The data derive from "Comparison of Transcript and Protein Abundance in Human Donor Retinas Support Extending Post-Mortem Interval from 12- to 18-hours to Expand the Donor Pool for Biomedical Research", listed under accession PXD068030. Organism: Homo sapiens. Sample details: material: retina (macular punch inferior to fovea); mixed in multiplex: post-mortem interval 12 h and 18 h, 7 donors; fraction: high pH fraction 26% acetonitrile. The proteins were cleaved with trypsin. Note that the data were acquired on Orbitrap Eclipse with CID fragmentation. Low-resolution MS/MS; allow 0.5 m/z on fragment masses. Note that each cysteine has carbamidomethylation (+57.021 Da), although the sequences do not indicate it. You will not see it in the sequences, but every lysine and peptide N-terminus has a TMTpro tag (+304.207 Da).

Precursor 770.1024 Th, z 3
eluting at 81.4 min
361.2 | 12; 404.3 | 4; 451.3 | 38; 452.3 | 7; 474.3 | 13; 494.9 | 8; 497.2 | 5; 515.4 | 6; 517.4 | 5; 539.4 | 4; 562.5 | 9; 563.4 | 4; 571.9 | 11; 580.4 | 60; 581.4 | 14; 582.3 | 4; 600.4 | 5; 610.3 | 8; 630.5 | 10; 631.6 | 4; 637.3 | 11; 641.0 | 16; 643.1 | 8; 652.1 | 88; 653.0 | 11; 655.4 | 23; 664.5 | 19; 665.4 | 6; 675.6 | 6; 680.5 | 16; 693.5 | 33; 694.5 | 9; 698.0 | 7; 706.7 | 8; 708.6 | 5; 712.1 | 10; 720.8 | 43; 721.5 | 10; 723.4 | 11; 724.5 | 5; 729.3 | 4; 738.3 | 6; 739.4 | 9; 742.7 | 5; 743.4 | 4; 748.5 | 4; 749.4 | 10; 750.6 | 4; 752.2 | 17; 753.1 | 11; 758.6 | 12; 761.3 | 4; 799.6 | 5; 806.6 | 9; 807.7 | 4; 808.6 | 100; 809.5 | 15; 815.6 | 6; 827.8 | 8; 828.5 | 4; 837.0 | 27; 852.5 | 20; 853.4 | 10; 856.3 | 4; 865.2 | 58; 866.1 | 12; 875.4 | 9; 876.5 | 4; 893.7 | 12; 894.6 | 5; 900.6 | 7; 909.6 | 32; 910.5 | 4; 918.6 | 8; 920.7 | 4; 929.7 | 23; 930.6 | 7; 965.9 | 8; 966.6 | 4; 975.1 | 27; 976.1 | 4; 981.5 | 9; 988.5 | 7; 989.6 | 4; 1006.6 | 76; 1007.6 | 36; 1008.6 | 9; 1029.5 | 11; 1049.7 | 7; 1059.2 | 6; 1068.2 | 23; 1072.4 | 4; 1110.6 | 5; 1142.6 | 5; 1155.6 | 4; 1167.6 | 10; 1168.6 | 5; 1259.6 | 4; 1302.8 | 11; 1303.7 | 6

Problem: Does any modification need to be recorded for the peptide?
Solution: No, none to report.

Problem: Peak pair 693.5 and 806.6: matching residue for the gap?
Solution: The difference is 113.1, which corresponds to leucine or isoleucine (L/I), residue mass 113.1.

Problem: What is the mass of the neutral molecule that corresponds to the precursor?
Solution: The m/z less the proton mass (1.00728), all multiplied by 3, is 2307.285 Da.

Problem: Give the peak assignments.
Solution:
451.3  y(1)
580.4  y(2)
693.5  y(3)
806.6  y(4)
1049.7  y(6)
1302.8  y(9)
652.1  y(9)²⁺
708.6  y(10)²⁺
749.4  b(4)
1006.6  b(7)
1259.6  b(10)
630.5  b(10)²⁺
808.6  b(13)²⁺
865.2  b(14)²⁺
929.7  b(15)²⁺
643.1  y(9)-H2O²⁺
515.4  b(2)-H2O
875.4  b(6)-H2O
988.5  b(7)-H2O
571.9  b(9)-H2O²⁺
752.2  y(11)²⁺ or b(12)²⁺
452.3  y(1)+i
581.4  y(2)+i
694.5  y(3)+i
750.6  b(4)+i
807.7  y(4)+i
876.5  b(6)-H2O+i
989.6  b(7)-H2O+i
1007.6  b(7)+i
1303.7  y(9)+i

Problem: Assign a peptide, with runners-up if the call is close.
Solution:
1. DIDTGSIPGVDQLIEK, 0.99

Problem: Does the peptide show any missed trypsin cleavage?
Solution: None.